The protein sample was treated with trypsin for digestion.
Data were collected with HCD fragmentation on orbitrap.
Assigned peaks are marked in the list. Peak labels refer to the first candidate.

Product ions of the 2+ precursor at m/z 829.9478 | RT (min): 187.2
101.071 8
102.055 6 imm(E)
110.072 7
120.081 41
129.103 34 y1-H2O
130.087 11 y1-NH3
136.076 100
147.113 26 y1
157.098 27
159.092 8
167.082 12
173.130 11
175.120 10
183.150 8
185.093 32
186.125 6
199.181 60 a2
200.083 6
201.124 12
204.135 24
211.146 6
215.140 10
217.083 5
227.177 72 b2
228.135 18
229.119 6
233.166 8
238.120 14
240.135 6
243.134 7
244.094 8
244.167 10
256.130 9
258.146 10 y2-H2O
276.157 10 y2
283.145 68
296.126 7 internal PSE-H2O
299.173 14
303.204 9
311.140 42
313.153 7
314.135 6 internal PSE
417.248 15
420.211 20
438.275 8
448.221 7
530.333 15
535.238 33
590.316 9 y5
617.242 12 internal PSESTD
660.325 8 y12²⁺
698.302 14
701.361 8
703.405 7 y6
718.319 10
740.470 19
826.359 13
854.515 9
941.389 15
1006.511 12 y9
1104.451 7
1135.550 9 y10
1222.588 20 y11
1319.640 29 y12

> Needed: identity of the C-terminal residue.
That is lysine (K).

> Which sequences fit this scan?
1. ILLPSESTDLNTVEK [99%]